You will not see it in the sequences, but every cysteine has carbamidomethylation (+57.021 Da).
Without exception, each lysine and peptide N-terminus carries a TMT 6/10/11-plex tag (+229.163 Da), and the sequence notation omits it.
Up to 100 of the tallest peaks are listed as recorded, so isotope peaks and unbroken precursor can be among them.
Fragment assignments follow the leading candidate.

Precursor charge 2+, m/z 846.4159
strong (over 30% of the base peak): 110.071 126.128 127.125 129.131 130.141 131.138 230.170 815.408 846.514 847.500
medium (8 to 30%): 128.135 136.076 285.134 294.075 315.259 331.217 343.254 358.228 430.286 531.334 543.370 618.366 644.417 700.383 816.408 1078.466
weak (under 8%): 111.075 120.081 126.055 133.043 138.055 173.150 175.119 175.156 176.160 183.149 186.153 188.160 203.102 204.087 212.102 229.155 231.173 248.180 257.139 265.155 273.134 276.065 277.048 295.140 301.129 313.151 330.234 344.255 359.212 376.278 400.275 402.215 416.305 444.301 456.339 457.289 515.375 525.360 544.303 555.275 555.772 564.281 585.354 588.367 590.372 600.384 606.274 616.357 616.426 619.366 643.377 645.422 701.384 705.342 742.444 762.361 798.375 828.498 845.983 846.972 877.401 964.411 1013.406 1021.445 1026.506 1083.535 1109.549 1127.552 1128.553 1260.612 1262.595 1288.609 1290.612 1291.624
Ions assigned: 265.155 = y2 +FV | 402.215 = y3 +H | 343.254 = b1 +L | 585.354 = b3 +NQ | 700.383 = b4 +D | 815.408 = b5 +D | 1026.506 = b7 +PN | 1127.552 = b8 +T | 1290.612 = b9 +Y | 762.361 = y6-H2O | 798.375 = b5-NH3 | 1109.549 = b8-H2O | 705.342 = b10-H2O++ | 315.259 = a1 | 295.140 = PNT-H2O internal | 313.151 = PNT internal | 110.071 = imm. H | 120.081 = imm. F | 136.076 = imm. Y | 230.170 = tag ion | 126.128 = tag reporter | 127.125 = tag reporter | 128.135 = tag reporter | 129.131 = tag reporter | 130.141 = tag reporter | 131.138 = tag reporter | 111.075 = imm. H M+1 | 231.173 = tag ion M+1 | 344.255 = b1 M+1 | 701.384 = b4 M+1 | 816.408 = b5 M+1 | 1128.553 = b8 M+1 | 1291.624 = b9 M+1
Proposed sequence: LNQDDPNTYHFV (confidence 99%)
Molecular formula: C73[13C]4H111N18[15N]O24; Monoisotopic mass: 1690.8154 Da; Intensity explained: 52%; Bond coverage: 8 of 11; Organism: Equus caballus; Specificity: one end was not made by the enzyme; Order taken from the database: N2-Q3, P6-N7, F11-V12

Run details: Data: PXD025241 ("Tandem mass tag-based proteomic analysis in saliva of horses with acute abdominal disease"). The specimen is from Equus caballus. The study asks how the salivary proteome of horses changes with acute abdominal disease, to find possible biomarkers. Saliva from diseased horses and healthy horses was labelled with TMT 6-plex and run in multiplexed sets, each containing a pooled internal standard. The sample: material: saliva; mixed conditions: acute abdominal disease and healthy horses with pooled internal standard. Digestion of the proteins employed trypsin. The mass spectrometer was Q Exactive Plus.